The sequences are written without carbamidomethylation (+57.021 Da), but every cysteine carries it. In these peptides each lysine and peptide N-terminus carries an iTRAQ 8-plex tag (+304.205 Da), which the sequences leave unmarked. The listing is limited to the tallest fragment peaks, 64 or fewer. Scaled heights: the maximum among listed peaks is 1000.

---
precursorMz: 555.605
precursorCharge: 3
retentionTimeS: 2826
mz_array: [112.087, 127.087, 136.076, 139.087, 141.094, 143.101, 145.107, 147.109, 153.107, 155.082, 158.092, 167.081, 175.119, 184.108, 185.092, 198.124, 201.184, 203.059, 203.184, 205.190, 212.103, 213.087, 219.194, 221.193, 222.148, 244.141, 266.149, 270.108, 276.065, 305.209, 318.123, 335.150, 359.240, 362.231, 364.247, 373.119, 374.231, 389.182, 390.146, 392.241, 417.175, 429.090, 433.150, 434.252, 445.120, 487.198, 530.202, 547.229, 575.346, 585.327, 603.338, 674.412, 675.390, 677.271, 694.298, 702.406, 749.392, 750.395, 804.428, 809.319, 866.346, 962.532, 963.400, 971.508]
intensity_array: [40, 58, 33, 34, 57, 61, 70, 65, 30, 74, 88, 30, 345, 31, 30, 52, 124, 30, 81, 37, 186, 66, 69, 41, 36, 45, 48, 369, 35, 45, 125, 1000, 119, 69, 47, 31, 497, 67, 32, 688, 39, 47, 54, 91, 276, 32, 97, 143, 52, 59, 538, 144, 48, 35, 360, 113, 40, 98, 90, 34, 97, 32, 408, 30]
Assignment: SPNVPGDFPDCR
ID confidence: very strong, 99%
Modifications: only the fixed ones
Calculated monoisotopic mass: 1663.7931 Da
Matched intensity: 69%
Backbone bonds with an ion: 9 of 11
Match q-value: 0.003
From protein: POP1 homolog, ribonuclease P/MRP subunit (Pop1, D4AE75)
Residues: 685-696
Measured neutral mass: 1663.793 Da
Explained peaks: y2 at 335.150 | b1 at 392.241 | b3 at 603.338 | y8 at 963.400 | int. PGD at 270.108 | y5 at 694.298 | y1 at 175.119 | int. PN at 212.103 | a4 at 674.412 | y4 at 547.229 | y2-NH3 at 318.123 | b4 at 702.406 | y4-NH3 at 530.202 | y7 at 866.346 | y1-NH3 at 158.092 | int. PG at 155.082 | int. PD at 213.087 | b3-H2O at 585.327 | int. PG-CO at 127.087 | y3-NH3 at 433.150 | a3 at 575.346 | a1 at 364.247 | intact tag at 305.209 | immonium R-NH3 at 112.087 | int. PGDF at 417.175 | int. DC at 276.065 | y5-NH3 at 677.271 | y6 at 809.319 | int. PN-CO at 184.108 | int. PDC at 373.119 | int. PD-CO at 185.092 | b7 at 971.508

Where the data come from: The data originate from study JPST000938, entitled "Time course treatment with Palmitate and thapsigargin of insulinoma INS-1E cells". The analysed material came from Rattus rattus. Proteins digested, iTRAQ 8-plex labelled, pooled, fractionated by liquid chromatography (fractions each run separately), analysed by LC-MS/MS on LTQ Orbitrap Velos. Conditions of this sample: material: INS-1E insulinoma cells; strain: INS-1E. Digestion: trypsin. Tandem mass spectra were obtained on LTQ Orbitrap Velos by means of HCD fragmentation.